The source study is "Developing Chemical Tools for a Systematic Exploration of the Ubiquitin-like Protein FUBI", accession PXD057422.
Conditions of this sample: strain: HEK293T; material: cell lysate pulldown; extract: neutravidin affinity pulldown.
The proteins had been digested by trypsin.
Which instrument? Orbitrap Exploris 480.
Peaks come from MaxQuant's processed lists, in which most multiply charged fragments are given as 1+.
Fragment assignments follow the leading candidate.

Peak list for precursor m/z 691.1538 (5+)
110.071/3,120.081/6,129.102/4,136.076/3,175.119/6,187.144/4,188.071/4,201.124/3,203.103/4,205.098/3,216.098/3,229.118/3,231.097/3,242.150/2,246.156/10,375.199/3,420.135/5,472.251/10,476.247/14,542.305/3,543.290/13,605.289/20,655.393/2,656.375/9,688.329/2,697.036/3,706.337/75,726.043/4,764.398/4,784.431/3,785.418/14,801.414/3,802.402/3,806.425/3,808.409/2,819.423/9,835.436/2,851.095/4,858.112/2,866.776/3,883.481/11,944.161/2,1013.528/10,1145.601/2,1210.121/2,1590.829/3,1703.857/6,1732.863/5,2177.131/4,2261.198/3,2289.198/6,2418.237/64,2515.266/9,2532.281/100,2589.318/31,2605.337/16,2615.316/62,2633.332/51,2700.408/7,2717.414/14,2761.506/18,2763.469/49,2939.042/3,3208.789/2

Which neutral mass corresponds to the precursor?
The calculation (m/z − 1.00728) × 5 returns 3450.733 Da.

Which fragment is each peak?
175.119 y1
246.156 y2
375.199 y3
476.247 y4
605.289 y5
706.337 y6
819.423 y7
472.251 b4
543.290 b5
656.375 b6
785.418 b7
1013.528 b9
1590.829 b14
697.036 b18³⁺
726.043 b19³⁺
2289.198 b20
2418.237 b21
2532.281 b22
2633.332 b23
688.329 y6-H2O
801.414 y7-H2O
802.402 y7-NH3
2515.266 b22-NH3
2615.316 b23-H2O
2261.198 a20
2605.337 a23
201.124 TV internal
203.103 TE-CO internal
216.098 NT internal
229.118 EV internal
231.097 TE internal
242.150 LQ internal
110.071 immonium H

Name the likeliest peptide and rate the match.
RTVN(deam)ALEVELQAQHNLRDSLENTLTETEAR (probable, 95%)

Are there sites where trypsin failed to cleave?
2 in total, after R1 and R17.

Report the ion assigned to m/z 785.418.
The peak at m/z 785.418 is the ion b7, which here means the first 7 residues (RTVNALE), charge 1+.